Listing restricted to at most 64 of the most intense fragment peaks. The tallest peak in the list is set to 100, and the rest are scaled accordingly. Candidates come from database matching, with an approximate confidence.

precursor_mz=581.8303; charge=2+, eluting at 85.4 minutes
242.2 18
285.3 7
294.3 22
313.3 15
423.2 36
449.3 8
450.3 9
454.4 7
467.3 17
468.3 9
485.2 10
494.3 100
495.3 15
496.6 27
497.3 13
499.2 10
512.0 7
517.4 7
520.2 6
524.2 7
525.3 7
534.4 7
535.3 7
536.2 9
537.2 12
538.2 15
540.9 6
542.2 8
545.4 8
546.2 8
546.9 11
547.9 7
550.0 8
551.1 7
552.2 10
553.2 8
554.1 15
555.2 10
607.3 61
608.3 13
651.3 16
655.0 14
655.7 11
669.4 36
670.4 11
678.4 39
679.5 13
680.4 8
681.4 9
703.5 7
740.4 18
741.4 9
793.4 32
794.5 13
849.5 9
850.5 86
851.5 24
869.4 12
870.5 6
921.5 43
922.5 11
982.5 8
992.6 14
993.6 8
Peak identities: b3 242.2, a4 285.3, y2 294.3, b4 313.3, y3 423.2, b6-18 467.3, b6 485.2, y4 494.3, y4 iso1 495.3, b7-18 538.2, y5 607.3, y5 iso1 608.3, b8-18 651.3, b8 669.4, b8 iso1 670.4, y6 678.4, y6 iso1 679.5, b9 740.4, b9 iso1 741.4, y7 793.4, y7 iso1 794.5, y8 850.5, y8 iso1 851.5, b10 869.4, b10 iso1 870.5, y9 921.5, y9 iso1 922.5, b11 982.5, y10 992.6, y10 iso1 993.6
Plausible peptides:
#1 GLAAGDAIAEIR(+6) 99%
Modified residues: a heavy SILAC label on R12
Chemical formula: C43[13C]6H85N15O17
Monoisotopic mass: 1161.6449 Da
Precursor error: +1.0 ppm
Bonds covered: 10 of 11
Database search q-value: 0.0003
Organism: Homo sapiens
Observed mass: 1161.646 Da
Order taken from the database: G1-L2

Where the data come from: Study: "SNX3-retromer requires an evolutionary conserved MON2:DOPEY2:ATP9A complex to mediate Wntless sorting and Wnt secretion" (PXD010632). The sample was taken from Homo sapiens. Sample details: strain: RPE-1; material: cell lysate; extract: GFP nanotrap immunoprecipitation; silac channels: GFP (light), GFP-SNX3 (medium), GFP-SNX12 (heavy). The sample was digested using trypsin. Precursors were fragmented using CID; instrument: LTQ Orbitrap Velos. Fragment m/z values are accurate only to about 0.5.